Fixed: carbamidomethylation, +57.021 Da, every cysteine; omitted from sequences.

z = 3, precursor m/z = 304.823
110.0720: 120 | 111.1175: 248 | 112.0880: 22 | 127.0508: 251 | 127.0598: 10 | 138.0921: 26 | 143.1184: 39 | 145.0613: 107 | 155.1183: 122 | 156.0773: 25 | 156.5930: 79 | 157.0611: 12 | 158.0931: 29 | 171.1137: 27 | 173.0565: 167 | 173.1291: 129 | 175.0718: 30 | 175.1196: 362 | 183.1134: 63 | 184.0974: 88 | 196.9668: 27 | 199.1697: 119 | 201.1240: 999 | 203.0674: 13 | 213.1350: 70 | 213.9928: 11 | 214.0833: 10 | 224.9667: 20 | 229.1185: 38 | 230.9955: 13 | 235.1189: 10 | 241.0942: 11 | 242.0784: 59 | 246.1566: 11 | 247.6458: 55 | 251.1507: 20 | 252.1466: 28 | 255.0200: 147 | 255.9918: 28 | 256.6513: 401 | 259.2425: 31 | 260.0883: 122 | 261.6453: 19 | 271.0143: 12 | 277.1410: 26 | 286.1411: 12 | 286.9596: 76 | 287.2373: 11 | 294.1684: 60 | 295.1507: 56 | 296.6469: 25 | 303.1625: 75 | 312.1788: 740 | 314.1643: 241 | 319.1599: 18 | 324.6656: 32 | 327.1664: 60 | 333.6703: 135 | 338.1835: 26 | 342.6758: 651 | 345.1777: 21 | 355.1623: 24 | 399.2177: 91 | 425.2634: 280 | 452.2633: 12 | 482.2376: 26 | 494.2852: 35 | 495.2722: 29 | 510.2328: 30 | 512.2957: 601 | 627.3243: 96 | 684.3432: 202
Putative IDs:
1. N[Deamidated]LGDSLHR, 0.99
Modified residues: deamidation on N1; Theoretical neutral mass: 911.4461 Da; Share of listed intensity explained: 76%; Source protein: Tuftelin (TUFT1, Q9NNX1); Taxon: Homo sapiens; Neutral mass: 911.447 Da; Order not fixed by the main ion series: none
Peak assignments: {"175.1196": "y1", "312.1788": "y2", "156.5930": "y2++", "425.2634": "y3", "213.1350": "y3++", "512.2957": "y4", "256.6513": "y4++", "627.3243": "y5", "314.1643": "y5++", "684.3432": "y6", "342.6758": "y6++", "399.2177": "y7++", "229.1185": "b2", "286.1411": "b3", "158.0931": "y1-NH3", "294.1684": "y2-H2O", "295.1507": "y2-NH3", "494.2852": "y4-H2O", "495.2722": "y4-NH3", "247.6458": "y4-H2O++", "333.6703": "y6-H2O++", "201.1240": "a2", "143.1184": "int LG-CO", "145.0613": "int GD-CO", "171.1137": "int LG", "173.0565": "int GD", "175.0718": "int DS-CO", "203.0674": "int DS", "242.0784": "int GDS-H2O", "251.1507": "int LH", "260.0883": "int GDS", "338.1835": "int SLH", "110.0720": "imm(H)", "112.0880": "imm(R-NH3)"}

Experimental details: organism=Homo sapiens. Cleavage enzyme: trypsin. Fragmented using HCD.